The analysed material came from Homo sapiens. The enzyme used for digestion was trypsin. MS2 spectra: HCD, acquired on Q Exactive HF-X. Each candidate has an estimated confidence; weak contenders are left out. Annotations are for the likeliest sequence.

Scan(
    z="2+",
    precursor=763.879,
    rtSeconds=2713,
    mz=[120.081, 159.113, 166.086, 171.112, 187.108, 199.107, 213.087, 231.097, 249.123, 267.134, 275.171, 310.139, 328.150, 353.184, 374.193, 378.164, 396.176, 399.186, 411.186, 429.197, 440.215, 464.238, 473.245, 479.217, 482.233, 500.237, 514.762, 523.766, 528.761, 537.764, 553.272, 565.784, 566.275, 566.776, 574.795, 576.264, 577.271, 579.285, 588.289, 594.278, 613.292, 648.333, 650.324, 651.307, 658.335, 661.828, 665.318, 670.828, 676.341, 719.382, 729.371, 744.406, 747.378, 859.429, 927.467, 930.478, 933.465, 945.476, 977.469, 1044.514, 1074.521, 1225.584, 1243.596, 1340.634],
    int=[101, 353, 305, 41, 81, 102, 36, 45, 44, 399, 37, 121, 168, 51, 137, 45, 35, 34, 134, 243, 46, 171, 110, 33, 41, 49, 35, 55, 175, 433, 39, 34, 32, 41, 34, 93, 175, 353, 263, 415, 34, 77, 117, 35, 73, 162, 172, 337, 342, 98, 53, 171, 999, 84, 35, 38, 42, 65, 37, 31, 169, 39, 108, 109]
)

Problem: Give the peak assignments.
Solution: 120.08: immonium F, 159.11: a2, 166.09: y1, 187.11: b2, 249.12: y2-H2O, 267.13: y2, 310.14: int(PTE-H2O), 328.15: int(PTE), 353.18: int(PPSA), 378.16: y3-H2O, 396.18: y3, 399.19: int(APTE), 429.20: int(PTET), 440.22: int(PPSAS), 479.22: y4-H2O, 576.26: y5-H2O, 577.27: int(PPSASH), 579.29: int(PSASHV), 594.28: y5, 613.29: y12-H2O²⁺, 661.83: y13-H2O²⁺, 665.32: y6, 670.83: y13²⁺, 1225.58: y12-H2O, 1243.60: y12

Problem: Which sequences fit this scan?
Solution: SVPPSASHVAPTETF, fairly confident

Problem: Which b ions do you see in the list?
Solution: b2.

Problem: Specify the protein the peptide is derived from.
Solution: Ceruloplasmin (CP, P00450), residues 501 to 515.

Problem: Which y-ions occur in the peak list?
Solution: y1, y2, y3, y5, y6, y12 and y13.